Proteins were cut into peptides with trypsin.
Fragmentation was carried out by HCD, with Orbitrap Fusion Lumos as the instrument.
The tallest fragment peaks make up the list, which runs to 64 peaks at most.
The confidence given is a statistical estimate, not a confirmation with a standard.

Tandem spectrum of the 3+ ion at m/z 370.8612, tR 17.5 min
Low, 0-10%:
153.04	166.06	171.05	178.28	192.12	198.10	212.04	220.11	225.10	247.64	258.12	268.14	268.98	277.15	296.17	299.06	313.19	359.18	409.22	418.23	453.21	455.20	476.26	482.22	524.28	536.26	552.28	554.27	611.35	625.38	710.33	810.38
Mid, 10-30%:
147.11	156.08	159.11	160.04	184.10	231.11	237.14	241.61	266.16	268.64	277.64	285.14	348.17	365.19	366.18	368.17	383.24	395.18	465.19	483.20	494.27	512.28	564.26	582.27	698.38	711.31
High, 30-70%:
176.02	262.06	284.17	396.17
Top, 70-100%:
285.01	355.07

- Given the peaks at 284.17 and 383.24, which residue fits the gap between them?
  Observed difference: 99.07. Matching residue: valine (V). Residue mass: 99.07.

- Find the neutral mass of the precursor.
  By the relation M = (m/z − 1.00728) × 3, M is 1109.562 Da.

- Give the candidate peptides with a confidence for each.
  1. QFHSVEVHK 0.99

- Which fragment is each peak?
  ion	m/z
y1	147.11
y3++	192.12
b3-H2O++	198.10
b4-H2O++	241.61
y4-H2O++	247.64
b2-H2O	258.12
y2-H2O	266.16
y2	284.17
EVH-H2O internal	348.17
prec-NH3+++	365.19
EVH internal	366.18
y3	383.24
b3-H2O	395.18
b3-NH3	396.17
y7-H2O++	409.22
y7++	418.23
HSVE internal	453.21
b4-H2O	482.22
b4-NH3	483.20
y4-H2O	494.27
y4	512.28
b5-NH3	582.27
y5	611.35
y6	698.38
b6-H2O	710.33
b6-NH3	711.31
b7-NH3	810.38

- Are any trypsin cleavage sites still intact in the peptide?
  Missed cleavages: none.

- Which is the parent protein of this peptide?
  Protein Aster-A (GRAMD1A, Q96CP6, Homo sapiens), residues 672 to 680.

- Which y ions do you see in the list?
  y1, y2, y3, y4, y5, y6 and y7.